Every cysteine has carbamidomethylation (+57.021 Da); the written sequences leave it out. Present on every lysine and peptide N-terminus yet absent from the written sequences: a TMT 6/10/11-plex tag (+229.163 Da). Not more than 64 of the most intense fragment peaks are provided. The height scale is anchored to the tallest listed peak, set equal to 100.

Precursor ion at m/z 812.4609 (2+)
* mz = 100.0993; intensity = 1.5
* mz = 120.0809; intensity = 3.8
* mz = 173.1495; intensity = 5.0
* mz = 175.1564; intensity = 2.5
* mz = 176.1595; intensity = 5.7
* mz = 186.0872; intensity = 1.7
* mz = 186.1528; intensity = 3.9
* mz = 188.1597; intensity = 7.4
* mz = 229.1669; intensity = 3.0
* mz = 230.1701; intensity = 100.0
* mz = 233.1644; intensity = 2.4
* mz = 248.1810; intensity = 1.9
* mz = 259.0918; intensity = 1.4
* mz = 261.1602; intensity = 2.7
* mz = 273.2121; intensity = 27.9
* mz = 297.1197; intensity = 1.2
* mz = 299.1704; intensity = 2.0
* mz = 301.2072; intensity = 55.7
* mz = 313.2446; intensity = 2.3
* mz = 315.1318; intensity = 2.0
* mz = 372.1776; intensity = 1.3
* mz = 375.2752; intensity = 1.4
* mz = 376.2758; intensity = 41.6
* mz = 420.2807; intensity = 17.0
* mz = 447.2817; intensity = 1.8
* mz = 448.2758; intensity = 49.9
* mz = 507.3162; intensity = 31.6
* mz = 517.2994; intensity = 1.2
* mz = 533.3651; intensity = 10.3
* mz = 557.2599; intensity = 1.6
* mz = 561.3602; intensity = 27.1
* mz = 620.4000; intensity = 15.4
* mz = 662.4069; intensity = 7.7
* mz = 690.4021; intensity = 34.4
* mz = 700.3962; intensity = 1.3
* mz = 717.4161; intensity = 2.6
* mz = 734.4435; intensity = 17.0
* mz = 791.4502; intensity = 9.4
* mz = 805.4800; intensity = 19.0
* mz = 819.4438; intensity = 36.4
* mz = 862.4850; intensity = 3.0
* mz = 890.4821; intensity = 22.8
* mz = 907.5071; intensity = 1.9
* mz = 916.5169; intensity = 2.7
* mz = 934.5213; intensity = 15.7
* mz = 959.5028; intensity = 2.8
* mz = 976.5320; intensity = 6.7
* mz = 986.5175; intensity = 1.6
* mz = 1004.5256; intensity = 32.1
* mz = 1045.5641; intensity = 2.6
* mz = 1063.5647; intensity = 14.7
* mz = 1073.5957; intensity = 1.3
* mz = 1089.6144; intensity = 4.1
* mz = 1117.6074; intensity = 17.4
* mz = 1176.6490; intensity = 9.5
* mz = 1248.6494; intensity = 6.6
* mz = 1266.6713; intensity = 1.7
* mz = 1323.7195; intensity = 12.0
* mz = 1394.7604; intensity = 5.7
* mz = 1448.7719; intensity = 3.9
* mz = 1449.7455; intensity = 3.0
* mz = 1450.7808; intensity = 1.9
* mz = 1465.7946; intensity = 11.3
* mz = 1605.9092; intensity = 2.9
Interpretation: AFLEEAQVMK
Estimated confidence: 0.99
Modifications: only the fixed ones | Chemical formula: C68[13C]8H124N14[15N]2O20S | Matched intensity: 82% | Bond coverage: 8 of 9 | Taxon: Homo sapiens | Precursor neutral mass: 1622.907 Da | Residues the ladder does not order: Q7-V8
Annotation: 120.08 -> Imm-F, 230.17 -> intact tag, 233.16 -> int FL-CO, 259.09 -> int EE, 261.16 -> int FL, 273.21 -> a1, 299.17 -> int AQV, 301.21 -> b1, 372.18 -> int LEE, 376.28 -> y1, 420.28 -> a2, 448.28 -> b2, 507.32 -> y2, 533.37 -> a3, 561.36 -> b3, 662.41 -> a4, 690.40 -> b4, 717.42 -> y4-NH3, 734.44 -> y4, 791.45 -> a5, 805.48 -> y5, 819.44 -> b5, 862.49 -> a6, 890.48 -> b6, 916.52 -> y6-H2O, 934.52 -> y6, 1045.56 -> y7-H2O, 1063.56 -> y7, 1089.61 -> a8, 1117.61 -> b8, 1176.65 -> y8, 1248.65 -> b9, 1323.72 -> y9

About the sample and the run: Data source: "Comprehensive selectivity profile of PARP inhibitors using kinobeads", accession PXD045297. Taxonomy: Homo sapiens. Sample conditions: material: lysate mix of HEK293, K-562, HepG2 cells and placenta; method: kinobeads pull-down, TMT labelled. Protein digestion was performed with trypsin.